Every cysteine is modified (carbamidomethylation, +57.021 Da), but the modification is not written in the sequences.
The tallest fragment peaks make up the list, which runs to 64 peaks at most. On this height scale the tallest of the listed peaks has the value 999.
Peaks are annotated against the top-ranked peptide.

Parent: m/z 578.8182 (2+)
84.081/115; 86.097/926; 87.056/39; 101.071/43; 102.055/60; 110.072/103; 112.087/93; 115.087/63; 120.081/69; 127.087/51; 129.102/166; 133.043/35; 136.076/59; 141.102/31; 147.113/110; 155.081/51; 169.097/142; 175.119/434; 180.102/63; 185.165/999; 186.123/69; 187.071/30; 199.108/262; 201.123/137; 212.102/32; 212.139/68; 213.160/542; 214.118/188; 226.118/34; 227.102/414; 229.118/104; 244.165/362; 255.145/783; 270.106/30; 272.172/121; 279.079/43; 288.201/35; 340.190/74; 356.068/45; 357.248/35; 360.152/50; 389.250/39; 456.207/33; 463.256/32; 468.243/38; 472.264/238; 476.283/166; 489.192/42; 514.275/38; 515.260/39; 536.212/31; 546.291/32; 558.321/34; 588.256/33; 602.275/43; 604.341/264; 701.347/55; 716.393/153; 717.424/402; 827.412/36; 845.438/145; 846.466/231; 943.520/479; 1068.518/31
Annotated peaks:
175.12 y1
288.20 y2
389.25 y3
476.28 y4
604.34 y5
717.42 y6
846.47 y7
943.52 y8
472.26 y8^2+
214.12 b2
463.26 y8-18^2+
186.12 a2
468.24 int(PEIQ)
86.10 immonium L/I
87.06 immonium N
101.07 immonium Q
102.06 immonium E
112.09 immonium R-17
Leading candidate: VNPEIQSTLR - very high, 99%
Chemical formula: C49H85N15O17; Share of listed intensity explained: 39%; Backbone bonds with an ion: 8 of 9; Source protein: Caspase-14 (CASP14, A0A8C0PRY4); Species: Canis lupus; Precursor neutral mass: 1155.622 Da; Residues whose order the peaks leave open: V1-N2
Likely interfering peptide: VIVESASNIPK (2+, m/z 578.83): y1 147.11, b2 213.16, y2 244.17, y3 357.25, y5 558.32, y7 716.39, y8 845.44

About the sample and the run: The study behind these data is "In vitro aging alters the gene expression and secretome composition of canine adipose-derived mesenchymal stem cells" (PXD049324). The material is from Canis lupus familiaris. The sample: strain: adipose-derived mesenchymal stem cells; material: secretome (conditioned culture medium); health: healthy donor; medium: serum-free DMEM low glucose, 48 h; extract: TCA/deoxycholate protein precipitation, trypsin digest. Digest: trypsin. Acquired on Q Exactive Plus.